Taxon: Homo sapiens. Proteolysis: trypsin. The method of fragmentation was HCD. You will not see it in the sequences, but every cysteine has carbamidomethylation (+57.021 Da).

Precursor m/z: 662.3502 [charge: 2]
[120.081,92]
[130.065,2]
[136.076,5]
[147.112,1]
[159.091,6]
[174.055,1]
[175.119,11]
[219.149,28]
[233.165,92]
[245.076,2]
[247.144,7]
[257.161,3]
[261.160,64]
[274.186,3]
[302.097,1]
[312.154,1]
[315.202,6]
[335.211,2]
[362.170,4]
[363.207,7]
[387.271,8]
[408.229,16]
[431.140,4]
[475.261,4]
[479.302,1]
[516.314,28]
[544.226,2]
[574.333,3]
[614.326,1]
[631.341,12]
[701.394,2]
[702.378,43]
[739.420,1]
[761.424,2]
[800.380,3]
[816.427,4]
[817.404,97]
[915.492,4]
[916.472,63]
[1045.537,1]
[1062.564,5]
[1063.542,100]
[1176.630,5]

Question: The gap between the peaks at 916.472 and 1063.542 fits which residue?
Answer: The observed gap, 147.070, agrees with the residue mass of phenylalanine (F), 147.068.

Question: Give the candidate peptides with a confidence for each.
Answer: FLFVDADQ(+0.98)IVR (0.99)

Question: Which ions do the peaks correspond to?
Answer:
ion	m/z
y9	1063.542
y7	817.404
F immonium	120.081
a2	233.165
b2	261.160
y8	916.472
y6	702.378
int(FV-CO)	219.149
y4	516.314
b3	408.229
y5	631.341
y1	175.119
y3	387.271
int(FV)	247.144
y10	1176.630
int(DADQ(+0.98))	431.140
int(FVD)	362.170
y2	274.186
y7-NH3	800.380
y2-NH3	257.161
int(DQ(+0.98))	245.076
y9-H2O	1045.537
int(DAD)	302.097